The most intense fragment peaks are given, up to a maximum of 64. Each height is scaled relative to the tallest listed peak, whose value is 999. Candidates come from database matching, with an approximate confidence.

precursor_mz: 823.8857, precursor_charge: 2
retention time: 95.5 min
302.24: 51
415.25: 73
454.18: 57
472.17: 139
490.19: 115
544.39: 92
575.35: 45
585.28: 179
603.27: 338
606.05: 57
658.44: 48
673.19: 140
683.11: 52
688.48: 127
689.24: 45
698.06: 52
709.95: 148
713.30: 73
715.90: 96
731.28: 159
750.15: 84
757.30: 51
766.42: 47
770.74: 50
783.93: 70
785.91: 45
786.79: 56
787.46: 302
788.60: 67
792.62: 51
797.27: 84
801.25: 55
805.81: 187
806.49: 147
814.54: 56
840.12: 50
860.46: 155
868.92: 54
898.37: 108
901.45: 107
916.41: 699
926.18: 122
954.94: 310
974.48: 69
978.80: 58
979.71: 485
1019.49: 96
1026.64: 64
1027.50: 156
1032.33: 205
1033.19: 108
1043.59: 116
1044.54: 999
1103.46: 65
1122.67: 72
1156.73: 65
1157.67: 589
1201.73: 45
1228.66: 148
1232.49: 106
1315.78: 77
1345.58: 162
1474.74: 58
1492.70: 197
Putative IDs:
1. DTDSALQENEELFK[Label:13C(6)15N(2)]	0.99
Taxon: Staphylococcus aureus
Neutral mass: 1645.757 Da
Order not shown by the fragments: none
Peak identities: 1044.54 -> y8 | 916.41 -> y7 | 1157.67 -> y9 | 603.27 -> b6 | 787.46 -> y6 | 1492.70 -> b13 | 585.28 -> b6-H2O | 1345.58 -> b12 | 731.28 -> b7 | 1027.50 -> y8-NH3 | 860.46 -> b8 | 1228.66 -> y10 | 472.17 -> b5-H2O | 490.19 -> b5 | 898.37 -> y7-H2O | 1232.49 -> b11 | 715.90 -> y12++ | 544.39 -> y4 | 1315.78 -> y11 | 415.25 -> y3 | 713.30 -> b7-H2O | 974.48 -> b9 | 788.60 -> y6 13C | 1103.46 -> b10 | 1026.64 -> y8-H2O | 1474.74 -> b13-H2O | 302.24 -> y2 | 658.44 -> y11++ | 766.42 -> y13++ | 575.35 -> a6

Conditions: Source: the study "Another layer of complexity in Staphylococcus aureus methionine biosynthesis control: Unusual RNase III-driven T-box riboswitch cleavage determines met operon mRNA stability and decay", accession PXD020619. The sample material stems from Staphylococcus aureus subsp. aureus str. Newman. The digesting enzyme was trypsin. Method used for fragmentation: CID. Fragment tolerance: 0.5 m/z.